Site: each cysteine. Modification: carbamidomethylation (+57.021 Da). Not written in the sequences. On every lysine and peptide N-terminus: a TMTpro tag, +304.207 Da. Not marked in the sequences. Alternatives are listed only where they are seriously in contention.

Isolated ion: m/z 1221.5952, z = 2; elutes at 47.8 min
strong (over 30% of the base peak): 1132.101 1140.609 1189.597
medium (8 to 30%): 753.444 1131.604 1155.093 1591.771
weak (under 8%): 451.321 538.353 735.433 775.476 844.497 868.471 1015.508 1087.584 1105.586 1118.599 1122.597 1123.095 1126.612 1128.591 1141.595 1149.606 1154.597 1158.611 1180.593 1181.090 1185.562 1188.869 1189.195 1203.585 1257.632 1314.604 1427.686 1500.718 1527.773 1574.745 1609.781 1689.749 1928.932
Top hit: RLSNS(ph)NEELM(ox)DNTSK, highly likely
Molecular formula: C84[13C]14H167N24[15N]4O39PS
Calculated monoisotopic mass: 2441.1755 Da
Precursor error: +0.2 ppm
Share of listed intensity explained: 30%
Bonds covered: 9 of 14
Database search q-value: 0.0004
Precursor neutral mass: 2441.176 Da
Interpreted peaks:
y1	451.321
y2	538.353
y4	753.444
y5	868.471
y6	1015.508
y7	1128.591
y8	1257.632
y10	1500.718
b4	775.476
b7	1185.562
b8	1314.604
b9	1427.686
b11	1689.749
y4-H2O	735.433
b5-H3PO4	844.497
b7-H3PO4	1087.584
b11-H3PO4	1591.771
precursor-CH4SO 2+	1189.597

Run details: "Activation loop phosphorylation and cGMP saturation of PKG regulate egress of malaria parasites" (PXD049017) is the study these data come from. The sample analysed here came from Plasmodium falciparum 3D7. Sample details: strain: 3D7; material: schizonts; treatment: compound 2 for 2 h then washout for 15 min; extract: phosphopeptides (SMOAC TiO2 and Fe-NTA), high pH reversed-phase fraction; tmt mix: PKG-GFP control, pkg T695A and pkg T695E lines (rapamycin treated), 3 biological x 2 technical replicates; fraction: 4. Digestion was done with trypsin. How were the spectra acquired? On Orbitrap Eclipse, using CID.